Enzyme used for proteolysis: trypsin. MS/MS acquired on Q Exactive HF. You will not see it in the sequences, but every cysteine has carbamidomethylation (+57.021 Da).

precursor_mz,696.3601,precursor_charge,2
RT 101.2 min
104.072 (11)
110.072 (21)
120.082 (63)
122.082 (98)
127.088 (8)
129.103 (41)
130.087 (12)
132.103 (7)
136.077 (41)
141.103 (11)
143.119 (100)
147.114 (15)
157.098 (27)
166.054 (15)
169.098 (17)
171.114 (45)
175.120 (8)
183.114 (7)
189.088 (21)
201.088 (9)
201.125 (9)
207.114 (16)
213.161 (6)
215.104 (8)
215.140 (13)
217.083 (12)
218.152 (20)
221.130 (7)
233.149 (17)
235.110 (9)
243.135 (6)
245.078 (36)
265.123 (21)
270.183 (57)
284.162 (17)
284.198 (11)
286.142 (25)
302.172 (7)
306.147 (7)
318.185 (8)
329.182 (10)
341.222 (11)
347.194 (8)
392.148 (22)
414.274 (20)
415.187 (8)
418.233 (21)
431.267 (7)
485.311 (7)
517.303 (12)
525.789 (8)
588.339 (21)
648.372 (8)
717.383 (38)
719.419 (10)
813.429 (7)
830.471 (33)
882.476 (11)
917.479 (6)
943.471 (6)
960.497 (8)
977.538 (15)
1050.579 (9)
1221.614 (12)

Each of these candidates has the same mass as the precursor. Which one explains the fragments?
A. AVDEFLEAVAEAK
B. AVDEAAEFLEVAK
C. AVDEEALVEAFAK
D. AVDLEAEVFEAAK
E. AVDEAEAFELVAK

A.

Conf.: high, 99%
Identified fragments: 120.082: imm. F | 129.103: y(1)-H2O | 130.087: y(1)-NH3 | 143.119: a(2) | 147.114: y(1) | 171.114: b(2) | 201.088: int. EA | 201.125: y(2)-NH3 | 215.104: int. VD | 215.140: int. LE-CO | 217.083: int. DE-CO | 218.152: y(2) | 243.135: int. LE | 245.078: int. DE | 286.142: b(3) | 329.182: y(3)-H2O | 347.194: y(3) | 392.148: int. DEF | 415.187: b(4) | 418.233: y(4) | 517.303: y(5) | 588.339: y(6) | 717.383: y(7) | 830.471: y(8) | 977.538: y(9) | 1221.614: y(11)